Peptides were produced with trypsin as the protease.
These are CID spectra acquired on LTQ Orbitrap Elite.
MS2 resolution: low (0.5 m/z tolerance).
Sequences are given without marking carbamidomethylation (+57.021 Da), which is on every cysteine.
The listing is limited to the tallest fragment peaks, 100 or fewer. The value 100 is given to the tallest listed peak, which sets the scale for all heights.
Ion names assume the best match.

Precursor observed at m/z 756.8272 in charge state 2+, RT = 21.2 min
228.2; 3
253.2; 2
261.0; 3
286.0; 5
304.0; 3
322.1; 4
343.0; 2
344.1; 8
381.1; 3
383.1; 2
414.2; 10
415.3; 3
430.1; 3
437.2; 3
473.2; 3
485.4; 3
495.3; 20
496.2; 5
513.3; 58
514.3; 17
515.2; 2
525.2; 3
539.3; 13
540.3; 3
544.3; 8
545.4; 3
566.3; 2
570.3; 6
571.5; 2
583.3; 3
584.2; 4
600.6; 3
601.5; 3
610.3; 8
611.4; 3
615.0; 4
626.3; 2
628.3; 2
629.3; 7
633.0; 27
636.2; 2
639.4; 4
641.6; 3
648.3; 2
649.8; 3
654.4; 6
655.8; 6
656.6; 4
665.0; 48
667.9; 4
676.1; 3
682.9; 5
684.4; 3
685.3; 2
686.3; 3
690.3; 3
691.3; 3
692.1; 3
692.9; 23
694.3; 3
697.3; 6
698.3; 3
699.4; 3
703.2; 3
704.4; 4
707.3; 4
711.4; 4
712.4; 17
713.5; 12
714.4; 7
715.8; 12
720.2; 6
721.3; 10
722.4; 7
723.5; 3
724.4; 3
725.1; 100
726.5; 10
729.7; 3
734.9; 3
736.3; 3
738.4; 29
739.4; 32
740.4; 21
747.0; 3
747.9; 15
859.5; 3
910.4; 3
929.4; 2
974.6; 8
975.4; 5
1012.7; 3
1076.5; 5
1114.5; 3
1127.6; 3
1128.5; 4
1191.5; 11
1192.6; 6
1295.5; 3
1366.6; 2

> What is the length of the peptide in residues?
Number of residues: 13.

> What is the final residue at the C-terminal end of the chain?
Lysine, K.

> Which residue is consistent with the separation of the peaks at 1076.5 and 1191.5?
Between the peaks lies a gap of 115.0, matching aspartate (D), for which the residue mass is 115.0.

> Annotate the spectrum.
665.0: y11²⁺, 712.4: y12-H2O²⁺, 747.9: p-H2O²⁺, 539.3: y5, 1191.5: y10, 721.3: y12²⁺, 974.6: b8, 1192.6: y10+i, 654.4: y6, 975.4: b8+i, 1076.5: y9, 584.2: b5, 322.1: b3, 1295.5: b11, 437.2: b4, 381.1: y3, 1114.5: b10-H2O, 859.5: b7, 540.3: y5+i, 566.3: b5-H2O, 929.4: y8, 1366.6: b12

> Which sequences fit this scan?
ALHDM[Oxidation]M[Oxidation]QDGTYAK, probability 99%

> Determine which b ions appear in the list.
b3, b4, b5, b7, b8, b11 and b12.

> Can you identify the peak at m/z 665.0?
At m/z 665.0 the ion is y11²⁺, which denotes the last 11 residues (HDMMQDGTYAK), charge 2+.

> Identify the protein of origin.
Cystine transport system substrate-binding protein (HNR31_001543, A0A7V9Z645), residues 246 to 258.